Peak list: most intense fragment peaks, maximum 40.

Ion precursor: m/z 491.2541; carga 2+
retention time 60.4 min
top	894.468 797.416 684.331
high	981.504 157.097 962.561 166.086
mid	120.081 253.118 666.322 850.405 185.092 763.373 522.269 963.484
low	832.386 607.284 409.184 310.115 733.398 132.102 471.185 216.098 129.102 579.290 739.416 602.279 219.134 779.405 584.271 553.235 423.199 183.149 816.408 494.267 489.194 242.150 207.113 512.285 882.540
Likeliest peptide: SPLGDHVGSL
Estimated probability: 99%
PTMs: none
Source protein: SH2/SH3 adapter protein NCK1 (NCK1, P16333)
Protein positions: 166-175
Species: Homo sapiens
Assigned peaks: 894.468: y9 | 797.416: y8 | 684.331: y7 | 981.504: precursor | 157.097: a2 | 666.322: y7-H2O | 850.405: b9 | 185.092: b2 | 763.373: b8 | 607.284: b6 | 409.184: int(GDHV) | 310.115: int(GDH) | 132.102: y1 | 579.290: a6 | 219.134: y2 | 779.405: y8-H2O | 423.199: int(LGDH) | 494.267: y5-H2O | 512.285: y5

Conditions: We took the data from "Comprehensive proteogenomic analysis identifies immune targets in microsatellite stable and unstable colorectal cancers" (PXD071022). The sample was taken from Homo sapiens. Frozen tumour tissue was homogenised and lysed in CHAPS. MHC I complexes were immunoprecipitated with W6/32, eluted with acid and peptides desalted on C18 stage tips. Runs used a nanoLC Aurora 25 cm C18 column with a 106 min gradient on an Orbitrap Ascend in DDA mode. Proteolytic digestion was not part of the sample preparation. Note that the instrument was Orbitrap Ascend.